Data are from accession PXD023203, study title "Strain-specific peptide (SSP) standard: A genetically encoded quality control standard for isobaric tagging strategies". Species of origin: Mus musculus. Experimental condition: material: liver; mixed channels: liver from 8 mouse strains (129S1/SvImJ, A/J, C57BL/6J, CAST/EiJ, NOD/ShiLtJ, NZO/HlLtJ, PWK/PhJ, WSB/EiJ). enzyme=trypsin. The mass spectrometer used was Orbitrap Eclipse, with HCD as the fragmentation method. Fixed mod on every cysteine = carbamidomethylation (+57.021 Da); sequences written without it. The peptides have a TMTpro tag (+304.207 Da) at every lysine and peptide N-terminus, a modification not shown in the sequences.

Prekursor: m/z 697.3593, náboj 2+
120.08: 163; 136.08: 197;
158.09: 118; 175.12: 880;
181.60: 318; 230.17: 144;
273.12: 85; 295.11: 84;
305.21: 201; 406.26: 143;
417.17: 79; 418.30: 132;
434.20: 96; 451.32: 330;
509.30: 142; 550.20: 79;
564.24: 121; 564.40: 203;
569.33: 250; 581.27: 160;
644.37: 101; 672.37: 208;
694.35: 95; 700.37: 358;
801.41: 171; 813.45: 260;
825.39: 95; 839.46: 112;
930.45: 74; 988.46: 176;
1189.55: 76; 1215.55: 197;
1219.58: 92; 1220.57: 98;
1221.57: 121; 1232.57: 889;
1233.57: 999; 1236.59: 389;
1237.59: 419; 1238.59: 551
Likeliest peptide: TYMLFGSDR, very high
Elemental formula: C56[13C]7H97N13[15N]2O18S
Calculated mass: 1392.7032 Da
Precursor error: +0.6 ppm
Bonds covered: 6 of 8
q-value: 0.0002
Protein match: Glutathione S-transferase kappa 1 (Gstk1, Q9DCM2)
Protein positions: 194-202
Protein's organism: Mus musculus
Measured neutral mass: 1392.704 Da
Residues the ladder does not order: G6-D8
Peak labels: 120.08: imm. F, 136.08: imm. Y, 158.09: y1-NH3, 175.12: y1, 273.12: y2-NH3, 305.21: tag ion, 406.26: b1, 417.17: y4-NH3, 434.20: y4, 564.24: y5-NH3, 569.33: b2, 581.27: y5, 672.37: a3, 694.35: y6, 700.37: b3, 813.45: b4, 825.39: y7, 988.46: y8